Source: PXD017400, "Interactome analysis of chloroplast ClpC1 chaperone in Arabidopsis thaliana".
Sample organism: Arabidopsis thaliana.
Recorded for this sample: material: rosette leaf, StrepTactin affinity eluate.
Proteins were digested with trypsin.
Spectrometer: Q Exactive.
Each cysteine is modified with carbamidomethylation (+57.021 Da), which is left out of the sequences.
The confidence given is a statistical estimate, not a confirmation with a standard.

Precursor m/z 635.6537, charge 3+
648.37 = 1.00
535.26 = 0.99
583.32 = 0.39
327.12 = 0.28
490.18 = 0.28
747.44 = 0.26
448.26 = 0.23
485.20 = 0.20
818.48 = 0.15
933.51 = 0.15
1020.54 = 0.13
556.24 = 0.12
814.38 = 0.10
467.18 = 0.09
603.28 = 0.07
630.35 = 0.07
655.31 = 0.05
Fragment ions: 448.26 y4 | 648.37 y6 +IS | 747.44 y7 +V | 818.48 y8 +A | 933.51 y9 +D | 1020.54 y10 +S | 603.28 b4 | 814.38 b6 +PN | 630.35 y6-H2O | 485.20 int. PNASD | 556.24 int. PNASDA
Potential peptides:
* YYYLPNASDAVISATTR (0.99)
Modified residues: none
Calculated mass: 1903.9316 Da
Share of listed intensity explained: 54%
Backbone bonds with an ion: 8 of 16
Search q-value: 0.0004
Precursor neutral mass: 1903.939 Da
Residues the ladder does not order: Y1-L4, P5-N6, I12-S13, A14-R17